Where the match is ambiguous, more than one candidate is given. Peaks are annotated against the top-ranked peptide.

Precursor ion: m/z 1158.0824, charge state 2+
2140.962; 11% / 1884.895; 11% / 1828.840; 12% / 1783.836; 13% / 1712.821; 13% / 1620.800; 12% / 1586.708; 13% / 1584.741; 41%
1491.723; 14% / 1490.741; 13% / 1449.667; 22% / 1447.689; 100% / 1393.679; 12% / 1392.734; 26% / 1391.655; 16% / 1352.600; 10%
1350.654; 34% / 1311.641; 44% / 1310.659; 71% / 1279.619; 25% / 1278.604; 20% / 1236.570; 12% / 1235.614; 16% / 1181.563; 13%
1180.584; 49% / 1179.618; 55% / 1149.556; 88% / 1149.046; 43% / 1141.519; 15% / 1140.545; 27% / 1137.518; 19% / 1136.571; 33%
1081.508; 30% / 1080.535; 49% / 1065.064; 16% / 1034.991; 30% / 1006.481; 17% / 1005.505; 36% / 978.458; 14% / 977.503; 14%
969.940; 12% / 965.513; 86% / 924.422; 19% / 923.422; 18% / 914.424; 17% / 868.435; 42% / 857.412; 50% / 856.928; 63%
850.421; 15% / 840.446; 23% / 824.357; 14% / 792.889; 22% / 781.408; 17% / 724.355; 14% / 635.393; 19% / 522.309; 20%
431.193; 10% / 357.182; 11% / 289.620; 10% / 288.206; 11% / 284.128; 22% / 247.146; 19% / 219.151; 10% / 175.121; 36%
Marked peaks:
ion	m/z
y1	175.121
a2	219.151
b2	247.146
y2	288.206
int LQD	357.182
y4	522.309
y5	635.393
y12++	724.355
y13++	792.889
a8	840.446
b8-H2O	850.421
y15++	856.928
b8	868.435
y16++	914.424
y8	965.513
y17-NH3++	969.940
a9	977.503
y17++	978.458
b9	1005.505
y18++	1034.991
y9	1080.535
precursor-H2O++	1149.046
precursor-NH3++	1149.556
y10	1179.618
b11	1235.614
y11	1310.659
b12	1350.654
y12	1447.689
y13	1584.741
y15	1712.821
First choice: FVLQDGAHHMVDSNEISFIR
Reliability: high, 99%
Lower-ranked matches: none close
Modified residues: none | Elemental formula: C102H155N29O31S | Error: +14.6 ppm | Share of listed intensity explained: 61% | Backbone bonds with an ion: 14 of 19 | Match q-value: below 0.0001 | Protein match: Elongation factor G, mitochondrial (GFM1, Q96RP9) | Organism: Homo sapiens | Observed mass: 2314.150 Da | Residues whose order the peaks leave open: F1-V2, G6-A7, S13-E15, S17-F18

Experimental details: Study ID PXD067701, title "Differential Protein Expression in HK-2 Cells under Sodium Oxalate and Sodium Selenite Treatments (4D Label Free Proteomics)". The sample originates from Homo sapiens. Sample conditions: strain: HK-2; material: cells. Digestion of the proteins employed trypsin. Spectra were recorded on Q Exactive using HCD fragmentation.